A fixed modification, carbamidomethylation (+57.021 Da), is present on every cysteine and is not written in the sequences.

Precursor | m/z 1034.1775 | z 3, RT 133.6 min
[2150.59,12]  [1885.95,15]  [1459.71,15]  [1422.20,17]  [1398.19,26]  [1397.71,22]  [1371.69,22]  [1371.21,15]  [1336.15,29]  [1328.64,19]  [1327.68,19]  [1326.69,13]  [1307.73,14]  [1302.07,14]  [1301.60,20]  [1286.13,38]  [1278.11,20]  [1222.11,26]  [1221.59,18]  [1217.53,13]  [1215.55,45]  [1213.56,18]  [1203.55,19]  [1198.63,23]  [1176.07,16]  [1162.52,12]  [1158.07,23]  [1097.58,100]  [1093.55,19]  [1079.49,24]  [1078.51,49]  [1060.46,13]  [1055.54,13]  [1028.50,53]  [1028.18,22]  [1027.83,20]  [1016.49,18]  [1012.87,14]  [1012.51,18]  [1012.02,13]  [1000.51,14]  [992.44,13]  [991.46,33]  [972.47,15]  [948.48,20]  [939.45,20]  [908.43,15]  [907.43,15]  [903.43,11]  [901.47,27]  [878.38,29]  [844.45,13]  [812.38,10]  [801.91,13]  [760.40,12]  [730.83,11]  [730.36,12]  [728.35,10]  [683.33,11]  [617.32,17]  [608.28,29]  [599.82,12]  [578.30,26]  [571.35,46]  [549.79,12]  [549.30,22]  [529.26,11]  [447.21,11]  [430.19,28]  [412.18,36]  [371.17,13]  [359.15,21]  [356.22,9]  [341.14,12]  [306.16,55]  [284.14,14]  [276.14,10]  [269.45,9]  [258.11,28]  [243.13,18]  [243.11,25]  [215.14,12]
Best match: NGAQPLEDLDGFQELFQTPVGASDPVTVR (fairly confident, 90%)
Mods: none
Elemental formula: C136H210N36O47
Error: -1.4 ppm
Intensity explained: 22%
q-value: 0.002
Neutral mass: 3099.511 Da
Stretches of unproven order: N1-A3, P5-F16, P19-V20, A22-D24, P25-R29
Matched peaks: 571.35: y_5, 844.45: y_8, 901.47: y_9, 1097.58: y_11, 549.30: y_11++, 1198.63: y_12, 599.82: y_12++, 1326.69: y_13, 243.11: b_3, 371.17: b_4, 1028.18: p-H2O+++, 1028.50: p-NH3+++
Further peaks fit a co-eluting peptide: DAATAVEQEKEILLEMIHSIQNSQDMR [z=3] - 258.11: b_3, 306.16: y_2, 359.15: b_4, 430.19: b_5, 529.26: b_6, 991.46: y_8, 1215.55: y_10

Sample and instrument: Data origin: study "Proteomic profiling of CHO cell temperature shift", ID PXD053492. In terms of species, the sample is from Cricetulus griseus. Conditions of this sample: strain: CHO-K1 (monoclonal antibody producing); material: cells; medium: SFM-II; treatment: temperature shift to 31 °C. Digest: trypsin. Spectra from Orbitrap Eclipse, fragmentation method HCD.